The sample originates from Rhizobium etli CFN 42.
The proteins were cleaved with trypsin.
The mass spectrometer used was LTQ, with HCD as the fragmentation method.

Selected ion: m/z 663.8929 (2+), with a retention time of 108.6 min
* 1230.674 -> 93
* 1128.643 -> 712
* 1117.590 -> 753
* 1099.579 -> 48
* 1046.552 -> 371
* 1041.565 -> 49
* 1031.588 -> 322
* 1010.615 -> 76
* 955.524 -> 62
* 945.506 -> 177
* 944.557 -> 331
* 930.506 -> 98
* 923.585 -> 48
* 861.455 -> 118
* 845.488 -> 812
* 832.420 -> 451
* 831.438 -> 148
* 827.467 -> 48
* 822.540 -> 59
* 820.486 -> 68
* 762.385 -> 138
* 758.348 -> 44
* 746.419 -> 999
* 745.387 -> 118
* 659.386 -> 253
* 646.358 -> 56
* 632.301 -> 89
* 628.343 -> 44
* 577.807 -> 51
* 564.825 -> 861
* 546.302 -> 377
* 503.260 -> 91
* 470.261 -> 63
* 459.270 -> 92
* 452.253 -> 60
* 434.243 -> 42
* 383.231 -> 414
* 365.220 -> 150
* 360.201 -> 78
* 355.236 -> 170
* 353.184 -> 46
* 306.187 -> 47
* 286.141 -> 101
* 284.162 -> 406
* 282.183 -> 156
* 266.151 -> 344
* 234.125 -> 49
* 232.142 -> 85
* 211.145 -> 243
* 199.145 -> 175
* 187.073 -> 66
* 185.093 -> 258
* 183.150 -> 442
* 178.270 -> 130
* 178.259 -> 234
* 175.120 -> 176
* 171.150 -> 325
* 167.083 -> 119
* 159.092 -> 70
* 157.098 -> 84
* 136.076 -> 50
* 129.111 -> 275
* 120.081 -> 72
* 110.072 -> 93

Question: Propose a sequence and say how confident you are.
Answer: VVPSVVSISVQGR (prob. 0.99)

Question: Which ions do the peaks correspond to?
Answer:
m/z 175.120: y1
m/z 232.142: y2
m/z 360.201: y3
m/z 459.270: y4
m/z 546.302: y5
m/z 659.386: y6
m/z 746.419: y7
m/z 845.488: y8
m/z 944.557: y9
m/z 1031.588: y10
m/z 1128.643: y11
m/z 564.825: y11 2+
m/z 199.145: b2
m/z 383.231: b4
m/z 365.220: b4-H2O
m/z 171.150: a2
m/z 355.236: a4
m/z 157.098: int PS-CO
m/z 167.083: int PS-H2O
m/z 185.093: int PS
m/z 266.151: int VPS-H2O
m/z 284.162: int VPS
m/z 470.261: int PSVVS